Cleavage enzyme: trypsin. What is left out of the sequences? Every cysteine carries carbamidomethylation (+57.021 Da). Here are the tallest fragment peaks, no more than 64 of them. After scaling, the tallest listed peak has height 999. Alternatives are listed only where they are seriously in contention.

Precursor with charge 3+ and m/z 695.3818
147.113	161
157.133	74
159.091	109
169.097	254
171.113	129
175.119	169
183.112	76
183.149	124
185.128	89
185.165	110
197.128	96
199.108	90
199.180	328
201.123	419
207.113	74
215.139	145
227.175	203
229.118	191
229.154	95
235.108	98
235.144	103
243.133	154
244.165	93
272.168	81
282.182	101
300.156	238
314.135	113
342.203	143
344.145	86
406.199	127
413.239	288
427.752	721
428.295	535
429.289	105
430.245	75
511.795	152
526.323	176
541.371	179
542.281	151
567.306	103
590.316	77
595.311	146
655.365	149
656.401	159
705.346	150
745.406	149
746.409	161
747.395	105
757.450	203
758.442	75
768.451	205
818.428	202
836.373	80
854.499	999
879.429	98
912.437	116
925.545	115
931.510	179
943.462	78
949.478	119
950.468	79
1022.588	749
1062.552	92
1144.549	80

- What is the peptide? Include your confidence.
  1. LLDAILEYMPAPTDIPAIK [high]

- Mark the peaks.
  147.11 (y_1) | 157.13 (int AI-CO) | 169.10 (int PA) | 171.11 (int PT-CO) | 185.13 (int AI) | 199.11 (int PT) | 199.18 (a_2) | 201.12 (int LD-CO) | 215.14 (int LE-CO) | 227.18 (b_2) | 229.12 (int LD) | 243.13 (int LE) | 282.18 (int IPA) | 300.16 (int LDA) | 314.14 (int PTD) | 342.20 (b_3) | 406.20 (int LEY) | 413.24 (b_4) | 427.75 (y_8 2+) | 511.80 (y_10 2+) | 526.32 (b_5) | 541.37 (y_5) | 595.31 (int PAPTDI) | 656.40 (y_6) | 757.45 (y_7) | 768.45 (b_7) | 854.50 (y_8) | 931.51 (b_8) | 1022.59 (y_10) | 1062.55 (b_9)

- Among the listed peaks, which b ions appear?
  b2, b3, b4, b5, b7, b8 and b9.

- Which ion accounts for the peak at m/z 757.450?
  At m/z 757.450 the ion is y_7, which denotes the last 7 residues (TDIPAIK), charge 1+.